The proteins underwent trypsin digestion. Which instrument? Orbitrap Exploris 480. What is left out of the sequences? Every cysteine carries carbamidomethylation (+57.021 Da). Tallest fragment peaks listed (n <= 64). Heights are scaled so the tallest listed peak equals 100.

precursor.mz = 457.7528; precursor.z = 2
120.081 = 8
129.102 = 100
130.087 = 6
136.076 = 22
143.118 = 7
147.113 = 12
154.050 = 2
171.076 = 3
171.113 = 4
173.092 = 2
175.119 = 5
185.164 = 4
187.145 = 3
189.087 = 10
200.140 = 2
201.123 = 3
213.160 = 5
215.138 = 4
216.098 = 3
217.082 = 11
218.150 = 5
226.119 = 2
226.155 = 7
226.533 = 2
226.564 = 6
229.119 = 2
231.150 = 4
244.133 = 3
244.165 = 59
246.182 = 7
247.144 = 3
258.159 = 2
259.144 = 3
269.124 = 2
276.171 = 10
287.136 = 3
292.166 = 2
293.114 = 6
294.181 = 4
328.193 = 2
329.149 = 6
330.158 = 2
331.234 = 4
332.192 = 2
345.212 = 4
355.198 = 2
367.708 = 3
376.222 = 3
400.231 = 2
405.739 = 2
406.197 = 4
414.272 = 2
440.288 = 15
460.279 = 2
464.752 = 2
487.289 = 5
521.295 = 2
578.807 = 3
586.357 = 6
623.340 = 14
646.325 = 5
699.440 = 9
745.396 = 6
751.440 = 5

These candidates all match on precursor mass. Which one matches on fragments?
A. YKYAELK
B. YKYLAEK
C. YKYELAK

C (YKYELAK).

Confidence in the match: 99%
What each peak is: y(1)-H2O+ = 129.102, y(1)-NH3+ = 130.087, immonium Y = 136.076, y(1)+ = 147.113, y(2)-H2O+ = 200.140, y(2)-NH3+ = 201.123, y(2)+ = 218.150, b(2)+ = 292.166, y(3)+ = 331.234, y(6)-NH3++ = 367.708, y(6)++ = 376.222, y(4)+ = 460.279, y(5)+ = 623.340, y(6)+ = 751.440